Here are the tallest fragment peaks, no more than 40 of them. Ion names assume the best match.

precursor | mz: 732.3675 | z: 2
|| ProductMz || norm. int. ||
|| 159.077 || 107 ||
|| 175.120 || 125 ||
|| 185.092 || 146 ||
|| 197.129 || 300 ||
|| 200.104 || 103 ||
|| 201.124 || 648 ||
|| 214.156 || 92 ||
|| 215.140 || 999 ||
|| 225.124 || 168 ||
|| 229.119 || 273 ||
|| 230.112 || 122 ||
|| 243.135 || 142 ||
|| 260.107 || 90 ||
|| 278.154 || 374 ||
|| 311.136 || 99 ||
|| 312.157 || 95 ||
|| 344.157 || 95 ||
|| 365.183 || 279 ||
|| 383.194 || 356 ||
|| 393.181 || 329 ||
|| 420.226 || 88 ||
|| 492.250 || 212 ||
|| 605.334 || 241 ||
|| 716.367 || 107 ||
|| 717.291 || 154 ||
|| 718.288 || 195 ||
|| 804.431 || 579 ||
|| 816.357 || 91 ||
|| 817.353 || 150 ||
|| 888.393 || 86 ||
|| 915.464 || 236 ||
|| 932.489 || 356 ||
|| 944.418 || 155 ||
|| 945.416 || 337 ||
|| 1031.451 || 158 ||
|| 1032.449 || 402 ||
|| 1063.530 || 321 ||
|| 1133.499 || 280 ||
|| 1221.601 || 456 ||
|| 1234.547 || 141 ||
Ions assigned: 278.154 y2 +MK, 393.181 y3 +D, 492.250 y4 +V, 605.334 y5 +L, 804.431 y7 +AQ, 932.489 y8 +Q, 1063.530 y9 +M, 1221.601 y11 +GT, 243.135 b2 +Q(deam)I, 716.367 y6-NH3, 915.464 y8-NH3, 225.124 b2-H2O, 383.194 b4-H2O, 215.140 a2, 159.077 int GT, 200.104 int QA, 260.107 int MQ
Top candidate: Q(deam)IGTMQAQLVDMK
ID confidence: confident, 99%
Close rivals: none in contention
PTMs: deamidation on Q1
Formula: C61H106N16O21S2
Calculated monoisotopic mass: 1462.7160 Da
Share of listed intensity explained: 53%
Bonds covered: 8 of 12
Residues the ladder does not order: Q1-I2, G3-T4, A7-Q8, M12-K13

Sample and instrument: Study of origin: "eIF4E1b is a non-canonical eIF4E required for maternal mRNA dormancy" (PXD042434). The sample under study is from Danio rerio. Digestion protease: trypsin. Precursors were fragmented using HCD.